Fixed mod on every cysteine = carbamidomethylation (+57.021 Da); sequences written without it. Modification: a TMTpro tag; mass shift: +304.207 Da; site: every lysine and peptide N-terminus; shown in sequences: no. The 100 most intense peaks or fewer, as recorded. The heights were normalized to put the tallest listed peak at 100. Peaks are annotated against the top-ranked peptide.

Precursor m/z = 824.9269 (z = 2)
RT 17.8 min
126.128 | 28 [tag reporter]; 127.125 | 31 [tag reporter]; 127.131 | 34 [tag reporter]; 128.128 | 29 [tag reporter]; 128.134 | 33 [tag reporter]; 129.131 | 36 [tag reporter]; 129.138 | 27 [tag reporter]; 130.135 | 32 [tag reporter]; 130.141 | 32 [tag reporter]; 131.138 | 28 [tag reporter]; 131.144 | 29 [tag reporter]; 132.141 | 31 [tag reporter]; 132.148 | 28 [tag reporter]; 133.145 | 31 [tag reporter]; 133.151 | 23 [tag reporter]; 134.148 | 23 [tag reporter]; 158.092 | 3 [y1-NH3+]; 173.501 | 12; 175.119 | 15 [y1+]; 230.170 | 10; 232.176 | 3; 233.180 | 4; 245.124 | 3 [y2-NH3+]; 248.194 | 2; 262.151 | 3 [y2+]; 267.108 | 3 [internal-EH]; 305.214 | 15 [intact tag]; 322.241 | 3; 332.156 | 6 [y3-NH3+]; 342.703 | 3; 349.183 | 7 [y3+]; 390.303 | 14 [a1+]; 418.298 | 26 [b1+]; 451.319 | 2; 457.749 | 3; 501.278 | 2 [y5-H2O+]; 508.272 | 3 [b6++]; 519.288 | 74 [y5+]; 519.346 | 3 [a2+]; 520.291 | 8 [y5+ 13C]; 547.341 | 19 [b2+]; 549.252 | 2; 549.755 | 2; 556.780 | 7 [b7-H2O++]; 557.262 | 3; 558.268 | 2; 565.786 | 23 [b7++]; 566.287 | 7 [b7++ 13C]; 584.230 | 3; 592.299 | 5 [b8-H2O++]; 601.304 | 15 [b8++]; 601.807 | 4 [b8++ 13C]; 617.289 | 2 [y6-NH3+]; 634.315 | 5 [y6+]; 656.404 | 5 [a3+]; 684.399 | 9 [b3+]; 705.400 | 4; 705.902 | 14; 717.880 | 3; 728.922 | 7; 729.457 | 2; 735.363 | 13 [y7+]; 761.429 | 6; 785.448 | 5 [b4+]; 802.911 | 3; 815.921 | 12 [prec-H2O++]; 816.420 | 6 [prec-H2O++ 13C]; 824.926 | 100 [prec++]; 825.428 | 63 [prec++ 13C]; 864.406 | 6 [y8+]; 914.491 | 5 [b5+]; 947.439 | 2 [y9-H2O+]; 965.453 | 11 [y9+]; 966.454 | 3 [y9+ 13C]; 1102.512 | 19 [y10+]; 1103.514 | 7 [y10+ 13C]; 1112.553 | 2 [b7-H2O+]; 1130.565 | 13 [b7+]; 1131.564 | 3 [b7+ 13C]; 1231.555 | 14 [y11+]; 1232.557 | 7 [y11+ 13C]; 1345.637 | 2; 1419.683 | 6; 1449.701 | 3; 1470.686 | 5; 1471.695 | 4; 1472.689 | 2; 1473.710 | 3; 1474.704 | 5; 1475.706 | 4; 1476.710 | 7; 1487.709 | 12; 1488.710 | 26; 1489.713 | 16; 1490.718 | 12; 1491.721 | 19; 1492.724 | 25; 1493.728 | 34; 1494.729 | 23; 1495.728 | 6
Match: IEHTETDAVSSR, 0.99
Elemental formula: C62[13C]7H114N18[15N]2O26
Calculated mass: 1647.8389 Da
Precursor error: +0.2 ppm
Share of listed intensity explained: 77%
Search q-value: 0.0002
Taxon: Rattus norvegicus
Measured neutral mass: 1647.839 Da
Order not fixed by the main ion series: none

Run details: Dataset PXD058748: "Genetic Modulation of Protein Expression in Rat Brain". The sample analysed here came from Rattus norvegicus. Conditions of this sample: material: whole brain. The digest was prepared with trypsin. The instrument was Orbitrap Fusion, and the fragmentation method was HCD.